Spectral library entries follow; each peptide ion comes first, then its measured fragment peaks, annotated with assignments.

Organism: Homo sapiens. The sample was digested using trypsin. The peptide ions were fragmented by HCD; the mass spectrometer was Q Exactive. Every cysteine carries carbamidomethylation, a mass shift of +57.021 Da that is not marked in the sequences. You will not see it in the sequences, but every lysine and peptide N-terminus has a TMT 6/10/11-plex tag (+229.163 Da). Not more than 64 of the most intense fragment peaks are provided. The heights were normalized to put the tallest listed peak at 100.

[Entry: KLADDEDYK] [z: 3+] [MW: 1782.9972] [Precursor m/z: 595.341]
|Peak m/z|Abundance|Annotation|
|---:|---:|---:|
|120.081|10||
|136.076|7|immonium Y|
|167.055|4||
|175.119|11||
|176.160|7||
|186.076|8||
|186.153|4||
|188.160|10||
|214.072|21||
|215.103|13||
|230.171|100|whole tag|
|239.095|10||
|248.181|28||
|271.093|44||
|280.220|10||
|285.010|23||
|287.006|14||
|294.218|7|b1²⁺|
|299.062|15||
|301.060|8||
|301.244|22||
|329.239|24||
|336.763|8||
|342.130|13||
|350.761|8|b2²⁺|
|355.070|15||
|357.068|23||
|365.239|8||
|376.276|40|y1|
|420.994|7||
|428.309|12||
|430.286|7||
|443.792|25|b4²⁺|
|487.273|7||
|501.305|30|b5²⁺|
|527.256|5||
|539.340|25|y2|
|544.285|30||
|556.367|10||
|589.336|7|parent-H2O³⁺|
|623.341|16|b7²⁺|
|628.347|9||
|633.415|14||
|637.300|8||
|654.369|10|y3|
|691.351|7||
|696.331|6||
|696.834|12||
|729.453|7||
|748.374|22||
|761.473|7||
|783.409|10|y4|
|813.442|11||
|813.943|18||
|849.424|27||
|860.538|14||
|898.433|7|y5|
|1013.454|4|y6|
|1031.651|11||
|1032.658|12||
|1034.657|17||
|1245.678|8|b7|
|1467.756|10||
|1473.767|4||
Confidence: 0.99